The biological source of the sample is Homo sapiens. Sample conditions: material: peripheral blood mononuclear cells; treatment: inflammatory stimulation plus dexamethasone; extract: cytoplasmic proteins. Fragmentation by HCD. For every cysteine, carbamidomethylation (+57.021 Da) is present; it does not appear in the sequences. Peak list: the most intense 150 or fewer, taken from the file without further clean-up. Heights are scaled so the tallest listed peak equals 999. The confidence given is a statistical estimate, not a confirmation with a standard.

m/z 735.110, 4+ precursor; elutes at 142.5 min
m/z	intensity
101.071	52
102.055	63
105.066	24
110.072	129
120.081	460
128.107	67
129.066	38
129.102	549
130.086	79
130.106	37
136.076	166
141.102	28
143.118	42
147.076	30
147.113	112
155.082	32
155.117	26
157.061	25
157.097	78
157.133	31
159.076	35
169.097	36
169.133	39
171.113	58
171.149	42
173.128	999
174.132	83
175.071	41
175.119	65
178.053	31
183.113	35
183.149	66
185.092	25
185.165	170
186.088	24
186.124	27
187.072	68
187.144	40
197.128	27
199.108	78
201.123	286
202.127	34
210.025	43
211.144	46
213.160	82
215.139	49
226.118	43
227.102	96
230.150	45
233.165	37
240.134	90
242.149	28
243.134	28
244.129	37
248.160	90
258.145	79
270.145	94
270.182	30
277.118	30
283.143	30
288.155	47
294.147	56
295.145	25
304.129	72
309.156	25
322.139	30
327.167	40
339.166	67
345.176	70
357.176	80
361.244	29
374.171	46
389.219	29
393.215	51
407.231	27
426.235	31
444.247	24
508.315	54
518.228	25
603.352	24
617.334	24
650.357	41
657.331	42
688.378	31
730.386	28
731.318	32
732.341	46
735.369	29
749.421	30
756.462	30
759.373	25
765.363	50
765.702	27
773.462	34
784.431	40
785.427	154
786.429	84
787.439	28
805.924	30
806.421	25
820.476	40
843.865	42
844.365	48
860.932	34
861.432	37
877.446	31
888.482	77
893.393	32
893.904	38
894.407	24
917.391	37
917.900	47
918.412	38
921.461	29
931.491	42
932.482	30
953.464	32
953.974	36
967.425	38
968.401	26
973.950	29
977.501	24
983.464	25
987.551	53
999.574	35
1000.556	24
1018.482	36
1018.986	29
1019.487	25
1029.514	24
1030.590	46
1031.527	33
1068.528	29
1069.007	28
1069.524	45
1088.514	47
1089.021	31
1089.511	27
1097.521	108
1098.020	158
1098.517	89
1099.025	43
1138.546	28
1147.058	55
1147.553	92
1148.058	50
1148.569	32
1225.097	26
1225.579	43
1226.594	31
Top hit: SISSIGVVGTAEDNRSHSAHFFEFLTK with an M+1 precursor, high, 90%
Molecular formula: C130H198N36O42
Bond coverage: 14 of 26
Precursor neutral mass: 2936.411 Da (M+1 peak)
Order not shown by the fragments: S1-I2, S4-I5, G6-V7, A11-D13, N14-H20, F22-E23
Fragment assignments: 147.11 y1, 248.16 y2, 361.24 y3, 508.32 y4, 784.43 y6, 931.49 y7, 860.93 y14++, 1018.48 y17++, 1069.01 y18++, 1097.52 y19++, 1147.06 y20++, 1225.10 y22++, 201.12 b2, 288.16 b3, 129.10 y1-H2O, 130.09 y1-NH3, 230.15 y2-H2O, 1088.51 y19-H2O++, 1138.55 y20-NH3++, 183.11 b2-H2O, 270.15 b3-H2O, 357.18 b4-H2O, 173.13 a2, 240.13 internal-SIG-H2O, 258.15 internal-SIG, 270.18 internal-IGV, 345.18 internal-SSIG, 102.06 immonium E, 110.07 immonium H, 120.08 immonium F, 130.11 y1-H2O M+1, 174.13 a2 M+1, 202.13 b2 M+1, 861.43 y14++ M+1, 1018.99 y17++ M+1, 1019.49 y17++ M+2, 1089.02 y19-H2O++ M+1, 1098.02 y19++ M+1, 1098.52 y19++ M+2, 1099.03 y19++ M+3, 1147.55 y20++ M+1, 1148.06 y20++ M+2, 1148.57 y20++ M+3